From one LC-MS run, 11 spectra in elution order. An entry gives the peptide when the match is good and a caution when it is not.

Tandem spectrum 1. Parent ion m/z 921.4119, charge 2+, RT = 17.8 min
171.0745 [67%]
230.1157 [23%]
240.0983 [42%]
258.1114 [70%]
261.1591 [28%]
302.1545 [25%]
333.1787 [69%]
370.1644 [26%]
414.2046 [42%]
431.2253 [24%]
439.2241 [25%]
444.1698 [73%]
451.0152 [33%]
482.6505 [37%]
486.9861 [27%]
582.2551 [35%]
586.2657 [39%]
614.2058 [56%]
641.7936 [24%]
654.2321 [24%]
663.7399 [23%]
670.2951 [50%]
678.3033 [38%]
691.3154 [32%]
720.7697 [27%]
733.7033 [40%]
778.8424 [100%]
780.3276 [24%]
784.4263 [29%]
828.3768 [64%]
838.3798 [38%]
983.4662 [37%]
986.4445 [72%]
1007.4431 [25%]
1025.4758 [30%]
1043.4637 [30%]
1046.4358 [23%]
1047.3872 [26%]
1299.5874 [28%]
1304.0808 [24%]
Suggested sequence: GEP(+15.99)GSVGAQGPP(+15.99)GP(+15.99)SGEEGK, 20%; GEP(+15.99)GSVGAQGP(+15.99)P(+15.99)GPSGEEGK, 20%; something else, 60%
Observed mass: 1840.809 Da
Identified fragments, assuming the first:
y3: 333.18
b5: 444.17
b7-18: 582.26
y12^2+: 586.27
y14-17^2+: 641.79
y15-17^2+: 691.32
y18^2+: 828.38
b10-18: 838.38
y10: 986.44
y11: 1043.46
y14: 1299.59

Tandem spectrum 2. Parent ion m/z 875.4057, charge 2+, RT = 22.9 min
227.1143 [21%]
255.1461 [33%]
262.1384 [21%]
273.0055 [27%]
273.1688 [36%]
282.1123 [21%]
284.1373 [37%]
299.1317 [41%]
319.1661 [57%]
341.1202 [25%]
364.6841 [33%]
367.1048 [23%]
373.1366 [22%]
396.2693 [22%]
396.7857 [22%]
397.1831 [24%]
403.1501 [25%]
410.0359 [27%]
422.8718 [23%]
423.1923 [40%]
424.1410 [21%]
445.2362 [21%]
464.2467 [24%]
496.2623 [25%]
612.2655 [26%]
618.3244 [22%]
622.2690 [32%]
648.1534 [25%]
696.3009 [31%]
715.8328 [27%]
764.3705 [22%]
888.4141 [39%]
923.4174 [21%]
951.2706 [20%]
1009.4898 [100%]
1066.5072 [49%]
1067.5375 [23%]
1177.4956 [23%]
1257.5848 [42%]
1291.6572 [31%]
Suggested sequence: NGETGPQGPP(+15.99)GPTGPAGDK, 25%; something else, 75%
Observed mass: 1748.797 Da
Identified fragments:
y2: 262.14
y3: 319.17
y11: 1009.49
y12: 1066.51

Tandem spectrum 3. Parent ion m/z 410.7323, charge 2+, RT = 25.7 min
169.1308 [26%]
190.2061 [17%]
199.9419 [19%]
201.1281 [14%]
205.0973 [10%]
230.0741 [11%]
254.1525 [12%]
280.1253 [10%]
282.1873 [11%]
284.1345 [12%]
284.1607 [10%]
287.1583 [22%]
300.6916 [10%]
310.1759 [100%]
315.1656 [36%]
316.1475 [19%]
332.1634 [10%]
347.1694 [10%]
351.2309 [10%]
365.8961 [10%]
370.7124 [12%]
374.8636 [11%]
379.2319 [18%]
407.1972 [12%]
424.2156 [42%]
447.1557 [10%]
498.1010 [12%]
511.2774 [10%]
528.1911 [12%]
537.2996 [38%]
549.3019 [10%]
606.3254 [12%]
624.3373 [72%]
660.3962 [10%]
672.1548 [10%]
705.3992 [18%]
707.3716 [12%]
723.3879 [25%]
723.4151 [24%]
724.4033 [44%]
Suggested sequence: PVSINYK, 98%
Error: +1.2 ppm | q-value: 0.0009 | Observed mass: 819.450 Da
Identified fragments:
a2: 169.13
b3: 284.16
y2: 310.18
int(SIN): 315.17
b4-18: 379.23
y3-17: 407.20
y3: 424.22
b5: 511.28
y4: 537.30
y5-18: 606.33
y5: 624.34
y6-18: 705.40
y6: 723.42

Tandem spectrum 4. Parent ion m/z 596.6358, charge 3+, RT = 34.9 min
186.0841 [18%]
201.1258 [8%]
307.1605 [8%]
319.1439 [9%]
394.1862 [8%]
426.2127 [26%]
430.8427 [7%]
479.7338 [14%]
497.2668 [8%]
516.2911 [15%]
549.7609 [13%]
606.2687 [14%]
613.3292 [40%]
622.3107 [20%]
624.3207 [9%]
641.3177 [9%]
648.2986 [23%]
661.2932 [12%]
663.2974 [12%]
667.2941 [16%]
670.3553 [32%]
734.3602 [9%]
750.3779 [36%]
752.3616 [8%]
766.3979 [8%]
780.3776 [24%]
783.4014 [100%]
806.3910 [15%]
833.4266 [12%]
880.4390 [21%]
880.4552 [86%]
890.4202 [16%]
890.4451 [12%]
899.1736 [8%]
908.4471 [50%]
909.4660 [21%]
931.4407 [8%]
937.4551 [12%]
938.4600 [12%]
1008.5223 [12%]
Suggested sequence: TGPP(+15.99)GPSGIAGPP(+15.99)GPP(+15.99)GAAGK, 30%; something else, 70%
Observed mass: 1786.886 Da
Identified fragments:
y7: 613.33
y15-18^2+: 624.32
b8: 667.29
y8: 670.36
b9: 780.38
y9: 783.40
b10-18: 833.43
y10: 880.46
b11-18: 890.45
b11: 908.45
y11: 937.46
y11 isotope: 938.46
y12: 1008.52

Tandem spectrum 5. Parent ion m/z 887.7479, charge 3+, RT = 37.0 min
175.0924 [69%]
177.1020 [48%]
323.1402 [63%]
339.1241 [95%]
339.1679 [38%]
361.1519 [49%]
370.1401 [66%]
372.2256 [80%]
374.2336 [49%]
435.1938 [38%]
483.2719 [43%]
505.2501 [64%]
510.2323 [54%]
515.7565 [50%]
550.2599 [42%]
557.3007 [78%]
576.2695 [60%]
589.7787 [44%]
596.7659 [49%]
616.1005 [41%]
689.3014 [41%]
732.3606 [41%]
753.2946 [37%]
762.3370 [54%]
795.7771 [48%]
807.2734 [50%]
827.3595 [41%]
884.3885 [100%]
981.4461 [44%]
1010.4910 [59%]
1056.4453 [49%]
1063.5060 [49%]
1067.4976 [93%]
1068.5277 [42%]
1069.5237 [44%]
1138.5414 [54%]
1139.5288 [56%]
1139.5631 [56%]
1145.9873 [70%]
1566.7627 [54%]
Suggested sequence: GAP(+15.99)GDRGEAGPP(+15.99)GPAGFAGPP(+15.99)GADGQPGAK, 35%; something else, 65%
Observed mass: 2660.222 Da
Identified fragments:
y4: 372.23
y6: 557.30
b17^2+: 762.34
b9: 827.36
b10: 884.39
b11: 981.45
y11: 1010.49
y12: 1067.50
y13: 1138.54

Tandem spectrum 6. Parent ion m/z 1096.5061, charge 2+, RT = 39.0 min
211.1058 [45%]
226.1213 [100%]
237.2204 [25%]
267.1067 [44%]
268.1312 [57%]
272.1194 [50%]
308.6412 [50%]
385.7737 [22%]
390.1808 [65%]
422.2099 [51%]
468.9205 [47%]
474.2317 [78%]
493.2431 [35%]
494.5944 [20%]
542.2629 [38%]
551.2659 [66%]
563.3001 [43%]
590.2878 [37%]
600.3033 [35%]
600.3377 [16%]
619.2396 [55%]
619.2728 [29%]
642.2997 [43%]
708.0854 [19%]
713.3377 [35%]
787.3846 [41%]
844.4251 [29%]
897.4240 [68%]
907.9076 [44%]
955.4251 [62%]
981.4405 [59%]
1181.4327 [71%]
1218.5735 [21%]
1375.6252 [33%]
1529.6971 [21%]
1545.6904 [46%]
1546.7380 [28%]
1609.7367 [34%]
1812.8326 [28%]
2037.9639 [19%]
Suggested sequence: GPAGPP(+15.99)GPP(+15.99)GASGSP(+15.99)GLQGMP(+15.99)GER, 25%; something else, 75%
Observed mass: 2190.998 Da
Identified fragments:
b3: 226.12
int(GPP(+15.99)): 268.13
y4: 474.23
b6: 493.24
y20^2+: 955.43
y14: 1375.63
y16: 1545.69
y19: 1812.83
y22: 2037.96

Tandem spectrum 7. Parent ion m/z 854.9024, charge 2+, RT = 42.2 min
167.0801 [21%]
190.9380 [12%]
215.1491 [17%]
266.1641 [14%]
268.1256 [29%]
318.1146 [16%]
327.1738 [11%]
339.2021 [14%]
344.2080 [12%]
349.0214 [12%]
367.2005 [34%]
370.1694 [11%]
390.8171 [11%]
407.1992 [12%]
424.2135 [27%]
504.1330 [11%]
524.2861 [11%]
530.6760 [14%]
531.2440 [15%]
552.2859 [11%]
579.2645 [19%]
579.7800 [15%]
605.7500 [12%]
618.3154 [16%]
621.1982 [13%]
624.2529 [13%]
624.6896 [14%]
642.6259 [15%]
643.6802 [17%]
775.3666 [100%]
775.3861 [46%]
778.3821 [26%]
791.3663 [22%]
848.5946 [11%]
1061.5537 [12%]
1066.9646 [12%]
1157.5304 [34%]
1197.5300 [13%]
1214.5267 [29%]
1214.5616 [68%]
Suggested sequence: GAP(+15.99)GPVGPP(+15.99)GDP(+15.99)GLMGER, 30%; something else, 70%
Observed mass: 1707.790 Da
Identified fragments:
int(MGE): 318.11
int(P(+15.99)GPV): 367.20
a7: 524.29
b7: 552.29
y11^2+: 579.26
y7: 775.39
y11: 1157.53
y12-17: 1197.53
y12: 1214.56

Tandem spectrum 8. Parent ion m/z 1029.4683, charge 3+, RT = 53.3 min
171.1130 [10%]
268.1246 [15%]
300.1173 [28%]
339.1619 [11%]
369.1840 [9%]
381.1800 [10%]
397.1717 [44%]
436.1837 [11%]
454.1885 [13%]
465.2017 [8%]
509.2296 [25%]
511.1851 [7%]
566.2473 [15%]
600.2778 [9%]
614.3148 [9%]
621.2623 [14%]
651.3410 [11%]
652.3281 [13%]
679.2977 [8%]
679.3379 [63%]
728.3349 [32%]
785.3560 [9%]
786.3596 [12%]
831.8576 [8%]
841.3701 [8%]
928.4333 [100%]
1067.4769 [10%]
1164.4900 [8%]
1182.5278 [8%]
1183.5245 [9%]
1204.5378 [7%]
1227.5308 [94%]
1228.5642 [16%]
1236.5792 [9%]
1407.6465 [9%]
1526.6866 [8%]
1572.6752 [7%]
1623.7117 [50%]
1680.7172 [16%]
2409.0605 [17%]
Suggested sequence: GLP(+15.99)GPP(+15.99)GAP(+15.99)GPQGFQGPP(+15.99)GEP(+15.99)GEP(+15.99)GGSGPMGPR, 35%; something else, 65%
Observed mass: 3085.383 Da
Identified fragments:
b2: 171.11
int(P(+15.99)GE): 300.12
int(P(+15.99)GPP(+15.99)): 381.18
int(PP(+15.99)GE): 397.17
int(P(+15.99)GPQGF): 600.28
y6: 614.31
b8: 679.34
y18-18^2+: 831.86
y10: 928.43
y25^2+: 1204.54
y13: 1227.53
y17: 1623.71
y18: 1680.72

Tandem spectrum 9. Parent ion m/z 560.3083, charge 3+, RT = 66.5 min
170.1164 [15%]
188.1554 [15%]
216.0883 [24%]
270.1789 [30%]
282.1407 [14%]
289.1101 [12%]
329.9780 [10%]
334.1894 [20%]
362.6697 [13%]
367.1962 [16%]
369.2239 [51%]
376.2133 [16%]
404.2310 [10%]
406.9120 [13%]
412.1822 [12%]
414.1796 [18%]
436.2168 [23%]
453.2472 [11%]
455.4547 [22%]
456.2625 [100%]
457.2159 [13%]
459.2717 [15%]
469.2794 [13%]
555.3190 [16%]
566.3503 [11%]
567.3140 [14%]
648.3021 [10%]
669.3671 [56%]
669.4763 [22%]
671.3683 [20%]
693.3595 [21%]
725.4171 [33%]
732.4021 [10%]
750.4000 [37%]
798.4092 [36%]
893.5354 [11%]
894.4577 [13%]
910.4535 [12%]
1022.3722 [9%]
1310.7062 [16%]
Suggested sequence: PAQGVITTLENVSPPR, 90%
Error: -1.1 ppm | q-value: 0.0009 | Observed mass: 1677.903 Da
Identified fragments:
int(GVI): 270.18
y3: 369.22
b5-17: 436.22
b5: 453.25
y4: 456.26
y5: 555.32
y6: 669.37
b8-18: 750.40
y7: 798.41
y8-17: 894.46
b13: 1310.71

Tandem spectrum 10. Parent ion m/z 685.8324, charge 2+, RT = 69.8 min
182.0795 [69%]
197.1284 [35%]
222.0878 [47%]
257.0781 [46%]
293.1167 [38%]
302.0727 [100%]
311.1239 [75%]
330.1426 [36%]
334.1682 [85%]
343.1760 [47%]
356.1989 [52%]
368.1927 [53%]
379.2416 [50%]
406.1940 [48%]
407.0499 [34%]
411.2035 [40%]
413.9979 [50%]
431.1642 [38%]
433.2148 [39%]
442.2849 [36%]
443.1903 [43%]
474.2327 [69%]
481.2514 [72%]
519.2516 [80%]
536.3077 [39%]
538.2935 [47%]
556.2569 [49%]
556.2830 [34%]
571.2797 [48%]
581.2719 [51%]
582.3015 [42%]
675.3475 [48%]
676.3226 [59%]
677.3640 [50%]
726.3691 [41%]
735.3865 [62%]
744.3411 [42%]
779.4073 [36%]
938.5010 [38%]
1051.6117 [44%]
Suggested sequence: GGSQVYIGNALEY, 75%; something else, 25%
Observed mass: 1369.650 Da
Identified fragments:
y1: 182.08
y2-18: 293.12
y2: 311.12
b4: 330.14
y3-18: 406.19
b5-18: 411.20
y7: 779.41

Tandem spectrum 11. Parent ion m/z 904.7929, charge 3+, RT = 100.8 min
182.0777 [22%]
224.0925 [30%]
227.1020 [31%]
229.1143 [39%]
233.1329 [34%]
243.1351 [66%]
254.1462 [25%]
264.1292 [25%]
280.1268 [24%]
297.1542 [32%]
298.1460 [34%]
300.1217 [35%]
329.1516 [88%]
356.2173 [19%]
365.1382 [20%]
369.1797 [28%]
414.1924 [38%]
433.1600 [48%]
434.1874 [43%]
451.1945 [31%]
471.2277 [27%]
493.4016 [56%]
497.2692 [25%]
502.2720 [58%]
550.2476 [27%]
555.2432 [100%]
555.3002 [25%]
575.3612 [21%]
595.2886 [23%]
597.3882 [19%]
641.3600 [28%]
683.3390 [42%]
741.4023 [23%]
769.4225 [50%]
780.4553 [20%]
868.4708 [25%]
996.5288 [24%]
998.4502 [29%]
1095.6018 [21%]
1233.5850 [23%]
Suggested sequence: LEIGQDLVQVSVAQYADTVKPEFY, 90%
Error: -4.6 ppm | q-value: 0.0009 | Observed mass: 2711.357 Da
Identified fragments:
y1: 182.08
b2: 243.14
y2: 329.15
b3: 356.22
y4: 555.24
y5: 683.34
b7: 769.42
b8: 868.47
b9: 996.53
b10: 1095.60

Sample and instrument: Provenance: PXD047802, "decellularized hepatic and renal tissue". The analysed material came from Mus musculus. Enzyme used for proteolysis: trypsin. Source instrument: impact II.